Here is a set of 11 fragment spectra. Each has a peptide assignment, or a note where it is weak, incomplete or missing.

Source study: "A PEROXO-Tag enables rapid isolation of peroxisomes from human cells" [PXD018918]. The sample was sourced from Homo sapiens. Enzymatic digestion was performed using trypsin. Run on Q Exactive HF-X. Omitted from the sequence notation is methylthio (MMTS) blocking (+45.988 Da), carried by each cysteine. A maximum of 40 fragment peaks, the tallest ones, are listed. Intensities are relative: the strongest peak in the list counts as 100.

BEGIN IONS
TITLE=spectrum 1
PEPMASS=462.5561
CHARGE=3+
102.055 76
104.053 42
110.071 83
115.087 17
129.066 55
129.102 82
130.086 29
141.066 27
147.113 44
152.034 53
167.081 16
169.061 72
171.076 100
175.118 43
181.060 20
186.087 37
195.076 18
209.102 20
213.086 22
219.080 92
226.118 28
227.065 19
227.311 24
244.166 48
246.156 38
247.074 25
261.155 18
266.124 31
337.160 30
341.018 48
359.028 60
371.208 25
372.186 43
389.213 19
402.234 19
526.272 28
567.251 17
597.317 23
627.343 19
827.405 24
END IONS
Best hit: KENEEEPQSAPK, 90%
Annotated peaks: 129.102 is y1-H2O; 102.055 is Imm-E; 244.166 is y2; 147.113 is y1; 372.186 is b3; 130.086 is y1-NH3; 627.343 is y6; 402.234 is y4

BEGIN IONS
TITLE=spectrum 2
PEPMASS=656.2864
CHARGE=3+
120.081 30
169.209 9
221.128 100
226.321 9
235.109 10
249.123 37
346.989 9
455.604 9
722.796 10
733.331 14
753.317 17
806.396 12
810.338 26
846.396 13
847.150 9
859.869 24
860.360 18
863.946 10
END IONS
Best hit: TFVDFFSQCLHEEYR, 90%
Annotated peaks: 221.128 is a2; 249.123 is b2; 120.081 is Imm-F; 810.338 is y12 2+; 859.869 is y13 2+; 733.331 is y5; 846.396 is y6; 235.109 is internal-FS

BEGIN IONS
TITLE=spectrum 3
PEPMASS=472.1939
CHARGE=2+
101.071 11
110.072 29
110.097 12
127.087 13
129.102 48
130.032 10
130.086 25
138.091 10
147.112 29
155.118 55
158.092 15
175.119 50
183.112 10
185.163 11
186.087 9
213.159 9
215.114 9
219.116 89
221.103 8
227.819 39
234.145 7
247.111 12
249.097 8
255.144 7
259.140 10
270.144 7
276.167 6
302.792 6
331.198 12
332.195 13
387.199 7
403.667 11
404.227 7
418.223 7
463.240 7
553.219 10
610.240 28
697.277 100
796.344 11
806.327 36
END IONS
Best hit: M(ox)VSGCQTR, 99%
Annotated peaks: 697.277 is y6; 219.116 is a2; 175.119 is y1; 610.240 is y5; 158.092 is y1-NH3; 247.111 is b2; 796.344 is y7; 101.071 is Imm-Q; 553.219 is y4; 183.112 is b2-CH4SO; 259.140 is y2-NH3; 387.199 is y3-NH3; 270.144 is b3-CH4SO; 404.227 is y3; 276.167 is y2

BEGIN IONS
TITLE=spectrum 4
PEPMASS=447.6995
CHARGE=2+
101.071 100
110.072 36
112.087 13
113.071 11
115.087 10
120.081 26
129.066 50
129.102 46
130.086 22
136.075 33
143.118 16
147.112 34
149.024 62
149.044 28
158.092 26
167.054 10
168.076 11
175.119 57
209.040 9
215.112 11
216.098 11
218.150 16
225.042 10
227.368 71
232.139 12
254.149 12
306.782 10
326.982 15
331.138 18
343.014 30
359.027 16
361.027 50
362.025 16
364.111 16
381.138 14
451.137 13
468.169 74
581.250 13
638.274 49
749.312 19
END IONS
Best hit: GAQGISCGR, 99%
Annotated peaks: 101.071 is a2; 468.169 is y4; 175.119 is y1; 129.066 is b2; 638.274 is y6; 158.092 is y1-NH3; 749.312 is y7-NH3; 364.111 is y3-NH3; 381.138 is y3; 451.137 is y4-NH3; 112.087 is Imm-R-NH3; 581.250 is y5; 232.139 is y2; 215.112 is y2-NH3

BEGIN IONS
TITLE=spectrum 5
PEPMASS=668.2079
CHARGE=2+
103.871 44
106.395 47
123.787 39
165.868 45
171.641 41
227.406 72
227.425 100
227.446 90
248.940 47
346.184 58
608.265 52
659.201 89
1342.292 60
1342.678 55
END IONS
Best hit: QGCDCECLGGGR, 60% or none of these, 40%
Annotated peaks: 659.201 is p-H2O 2+; 346.184 is y4; 608.265 is y6

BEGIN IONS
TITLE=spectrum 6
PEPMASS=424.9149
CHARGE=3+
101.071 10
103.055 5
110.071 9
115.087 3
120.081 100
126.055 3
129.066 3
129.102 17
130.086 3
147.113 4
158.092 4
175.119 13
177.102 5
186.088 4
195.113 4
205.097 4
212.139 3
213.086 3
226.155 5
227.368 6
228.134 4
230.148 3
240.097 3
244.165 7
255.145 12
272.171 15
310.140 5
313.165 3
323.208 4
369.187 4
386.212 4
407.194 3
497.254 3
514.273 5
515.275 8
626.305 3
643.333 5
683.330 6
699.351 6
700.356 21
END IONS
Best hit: KPPPPDPATKPK, 65% or none of these, 35%
Annotated peaks: 129.102 is y1-H2O; 244.165 is y2; 226.155 is b2; 147.113 is y1; 323.208 is b3; 130.086 is y1-NH3

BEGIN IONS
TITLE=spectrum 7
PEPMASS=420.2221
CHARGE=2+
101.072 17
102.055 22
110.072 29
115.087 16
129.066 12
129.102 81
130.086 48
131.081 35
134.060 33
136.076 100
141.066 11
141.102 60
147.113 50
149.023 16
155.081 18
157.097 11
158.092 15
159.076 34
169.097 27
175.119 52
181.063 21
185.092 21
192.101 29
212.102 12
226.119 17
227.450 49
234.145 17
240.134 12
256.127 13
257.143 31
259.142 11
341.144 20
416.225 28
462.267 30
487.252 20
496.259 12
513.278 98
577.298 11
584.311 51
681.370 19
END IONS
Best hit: ASPAPSGPR, 99%
Annotated peaks: 513.278 is y5; 175.119 is y1; 584.311 is y6; 131.081 is a2; 159.076 is b2; 257.143 is y5 2+; 416.225 is y4; 681.370 is y7; 158.092 is y1-NH3; 256.127 is b3; 141.066 is b2-H2O

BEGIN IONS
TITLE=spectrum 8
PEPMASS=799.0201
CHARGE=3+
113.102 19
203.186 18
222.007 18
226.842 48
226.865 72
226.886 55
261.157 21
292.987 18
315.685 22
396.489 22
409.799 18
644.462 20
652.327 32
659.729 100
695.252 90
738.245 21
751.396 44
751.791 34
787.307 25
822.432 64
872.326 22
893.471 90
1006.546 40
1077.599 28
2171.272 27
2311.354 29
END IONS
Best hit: EPACDDPDTEQAALAAVDYINK, 90%
Annotated peaks: 893.471 is y8; 822.432 is y7; 751.396 is y6; 1006.546 is y9; 652.327 is y5; 1077.599 is y10; 261.157 is y2

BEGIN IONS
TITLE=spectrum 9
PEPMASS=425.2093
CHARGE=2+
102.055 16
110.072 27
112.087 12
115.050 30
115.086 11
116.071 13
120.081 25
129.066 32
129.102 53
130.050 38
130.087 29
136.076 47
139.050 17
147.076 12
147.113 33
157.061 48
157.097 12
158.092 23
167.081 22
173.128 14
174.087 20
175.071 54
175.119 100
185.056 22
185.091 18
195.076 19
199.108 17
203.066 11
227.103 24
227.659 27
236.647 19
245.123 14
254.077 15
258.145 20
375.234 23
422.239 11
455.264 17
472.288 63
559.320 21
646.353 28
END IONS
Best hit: DSSSPSLR via the M+1 peak, 85% or none of these, 15%
Annotated peaks: 175.119 is y1; 472.288 is y4; 175.071 is a2; 646.353 is y6; 375.234 is y3; 158.092 is y1-NH3; 185.056 is b2-H2O; 559.320 is y5; 236.647 is y4 2+; 455.264 is y4-NH3; 112.087 is Imm-R-NH3; 203.066 is b2

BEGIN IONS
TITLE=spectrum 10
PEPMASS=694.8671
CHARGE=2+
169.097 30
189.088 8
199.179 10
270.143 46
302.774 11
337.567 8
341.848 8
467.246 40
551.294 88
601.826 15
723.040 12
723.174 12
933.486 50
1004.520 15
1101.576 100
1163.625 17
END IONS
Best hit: TSVPAPLNSCLLK, 90%
Annotated peaks: 1101.576 is y10; 551.294 is y10 2+; 933.486 is y8; 270.143 is b3-H2O; 467.246 is y8 2+; 169.097 is internal-PA; 1004.520 is y9; 189.088 is b2

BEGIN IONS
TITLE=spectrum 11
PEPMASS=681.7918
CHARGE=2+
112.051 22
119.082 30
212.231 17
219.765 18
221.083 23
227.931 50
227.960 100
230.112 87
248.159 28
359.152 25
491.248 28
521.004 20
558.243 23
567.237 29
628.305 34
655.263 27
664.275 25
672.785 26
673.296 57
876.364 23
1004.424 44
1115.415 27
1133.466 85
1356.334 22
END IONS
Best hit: TQEQCVHNETK, 99%
Annotated peaks: 230.112 is b2; 1133.466 is y9; 1004.424 is y8; 628.305 is y5; 567.237 is y9 2+; 248.159 is y2; 491.248 is y4; 1115.415 is b9; 672.785 is p-H2O 2+; 359.152 is b3; 876.364 is y7